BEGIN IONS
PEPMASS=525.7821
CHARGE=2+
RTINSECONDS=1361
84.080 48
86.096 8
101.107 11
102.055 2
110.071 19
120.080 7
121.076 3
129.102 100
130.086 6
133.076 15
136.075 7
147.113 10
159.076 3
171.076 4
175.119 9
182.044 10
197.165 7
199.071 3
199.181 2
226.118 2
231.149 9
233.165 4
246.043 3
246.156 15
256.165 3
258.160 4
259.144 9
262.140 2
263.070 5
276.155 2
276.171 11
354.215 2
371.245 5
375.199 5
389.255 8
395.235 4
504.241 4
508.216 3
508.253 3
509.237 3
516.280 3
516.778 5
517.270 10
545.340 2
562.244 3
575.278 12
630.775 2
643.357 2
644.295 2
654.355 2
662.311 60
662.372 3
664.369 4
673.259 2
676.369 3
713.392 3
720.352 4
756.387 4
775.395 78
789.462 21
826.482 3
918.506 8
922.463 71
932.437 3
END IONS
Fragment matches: y1 (175.119) | y2 (246.156) | y3 (375.199) | y4 (504.241) | y5 (575.278) | y6 (662.311) | y7 (775.395) | y8 (922.463) | b2 (276.171) | b3 (389.255) | b6 (676.369) | y6-18 (644.295) | b2-18 (258.160) | b2-17 (259.144) | b3-18 (371.245) | a1 (101.107) | parent-18(2+) (516.778) | parent-17(2+) (517.270) | internal-SA (159.076) | K-17 immonium (84.080) | L/I immonium (86.096) | E immonium (102.055) | F immonium (120.080)
Putative IDs:
#1 KFISAEEAR - 99%
Precursor mass error: -0.9 ppm
Intensity explained: 57%
Order taken from the database: none

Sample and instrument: The sample analysed here came from Prevotella intermedia ATCC 25611 = DSM 20706. Sample details: strain: ATCC 25611. Proteins were subjected to digestion with trypsin. The mass spectrometer used for acquisition was Orbitrap Fusion Lumos.